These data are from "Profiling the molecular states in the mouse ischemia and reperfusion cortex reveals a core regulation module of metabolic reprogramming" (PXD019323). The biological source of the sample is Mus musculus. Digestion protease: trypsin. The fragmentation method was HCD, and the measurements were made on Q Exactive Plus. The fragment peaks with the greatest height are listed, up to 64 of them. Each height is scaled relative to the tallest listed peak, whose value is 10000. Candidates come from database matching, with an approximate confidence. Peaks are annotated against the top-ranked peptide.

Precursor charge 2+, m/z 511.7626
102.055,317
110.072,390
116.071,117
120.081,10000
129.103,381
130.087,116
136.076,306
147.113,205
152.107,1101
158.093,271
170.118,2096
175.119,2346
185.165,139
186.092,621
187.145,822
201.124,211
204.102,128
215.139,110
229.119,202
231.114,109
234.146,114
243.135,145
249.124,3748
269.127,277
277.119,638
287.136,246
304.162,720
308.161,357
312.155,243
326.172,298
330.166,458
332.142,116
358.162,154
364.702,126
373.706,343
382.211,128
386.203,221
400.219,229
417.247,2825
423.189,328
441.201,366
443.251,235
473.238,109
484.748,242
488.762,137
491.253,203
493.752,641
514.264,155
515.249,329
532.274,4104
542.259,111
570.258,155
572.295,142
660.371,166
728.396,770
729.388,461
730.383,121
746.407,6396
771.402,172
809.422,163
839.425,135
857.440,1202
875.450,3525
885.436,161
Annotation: {"175.119": "y1 +R", "304.162": "y2 +E", "417.247": "y3 +L", "532.274": "y4 +D", "746.407": "y5 +K[+86.0368]", "373.706": "y5 2+", "875.450": "y6 +E", "277.119": "b2 +FE", "491.253": "b3 +K[+86.0368]", "158.093": "y1-NH3", "287.136": "y2-NH3", "400.219": "y3-NH3", "514.264": "y4-H2O", "515.249": "y4-NH3", "728.396": "y5-H2O", "364.702": "y5-H2O 2+", "857.440": "y6-H2O", "473.238": "b3-H2O", "249.124": "a2", "201.124": "internal DL-CO", "215.139": "internal LE-CO", "229.119": "internal DL", "243.135": "internal LE", "330.166": "internal K[+86.0368]D", "358.162": "internal DLE", "443.251": "internal K[+86.0368]DL", "572.295": "internal EK[+86.0368]DL", "102.055": "immonium E", "120.081": "immonium F"}
Likeliest peptide: FEK[+86.0368]DLER
ID confidence: probable, 90%
Mods: hydroxyisobutyrylation on K3
Elemental formula: C45H71N11O16
Intensity explained: 78%
Backbone bonds with an ion: 6 of 6
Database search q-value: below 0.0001
Protein match: V-type proton ATPase subunit D (Atp6v1d, P57746)
Protein's organism: Mus musculus
Stretches of unproven order: none